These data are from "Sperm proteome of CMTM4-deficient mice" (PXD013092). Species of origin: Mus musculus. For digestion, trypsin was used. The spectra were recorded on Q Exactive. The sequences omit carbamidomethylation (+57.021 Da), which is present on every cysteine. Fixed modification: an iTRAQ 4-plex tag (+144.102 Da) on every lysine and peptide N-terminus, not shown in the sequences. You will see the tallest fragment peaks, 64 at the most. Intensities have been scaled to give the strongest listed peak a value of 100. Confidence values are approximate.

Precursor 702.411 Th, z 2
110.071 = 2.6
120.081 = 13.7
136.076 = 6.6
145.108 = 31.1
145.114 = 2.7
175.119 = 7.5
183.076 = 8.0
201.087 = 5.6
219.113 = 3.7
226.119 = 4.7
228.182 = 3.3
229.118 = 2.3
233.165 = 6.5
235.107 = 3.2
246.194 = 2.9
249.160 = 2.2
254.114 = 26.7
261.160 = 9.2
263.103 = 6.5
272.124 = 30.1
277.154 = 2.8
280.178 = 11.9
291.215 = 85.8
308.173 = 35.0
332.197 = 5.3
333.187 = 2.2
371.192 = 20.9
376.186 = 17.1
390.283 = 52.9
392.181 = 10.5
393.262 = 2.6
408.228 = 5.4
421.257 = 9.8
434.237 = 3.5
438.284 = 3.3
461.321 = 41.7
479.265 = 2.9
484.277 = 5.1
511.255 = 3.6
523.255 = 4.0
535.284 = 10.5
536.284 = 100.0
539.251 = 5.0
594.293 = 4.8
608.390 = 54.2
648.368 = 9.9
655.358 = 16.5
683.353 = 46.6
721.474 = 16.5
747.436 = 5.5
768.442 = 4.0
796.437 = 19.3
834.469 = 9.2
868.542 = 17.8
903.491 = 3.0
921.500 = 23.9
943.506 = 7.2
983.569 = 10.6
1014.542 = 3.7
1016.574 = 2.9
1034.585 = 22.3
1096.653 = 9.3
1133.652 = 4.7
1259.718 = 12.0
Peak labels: 291.215 y1, 390.283 y2, 461.321 y3, 608.390 y4, 721.474 y5, 868.542 y6, 983.569 y7, 1096.653 y8, 308.173 b1, 421.257 b2, 536.284 b3, 683.353 b4, 796.437 b5, 943.506 b6, 1014.542 b7, 280.178 a1, 393.262 a2, 655.358 a4, 768.442 a5, 219.113 int(FA), 229.118 int(LD), 233.165 int(FI-CO), 235.107 int(DF-CO), 261.160 int(FI), 263.103 int(DF), 332.197 int(IFA), 376.186 int(LDF), 408.228 int(FIF), 479.265 int(FIFA), 523.255 int(DFIF), 120.081 immonium F, 136.076 immonium Y, 145.108 whole tag
What it could be: {"YLDFIFAVK": "99%"}
Modifications: only the fixed ones
Calculated monoisotopic mass: 1402.8104 Da
Measured neutral mass: 1402.807 Da
Order not fixed by the main ion series: none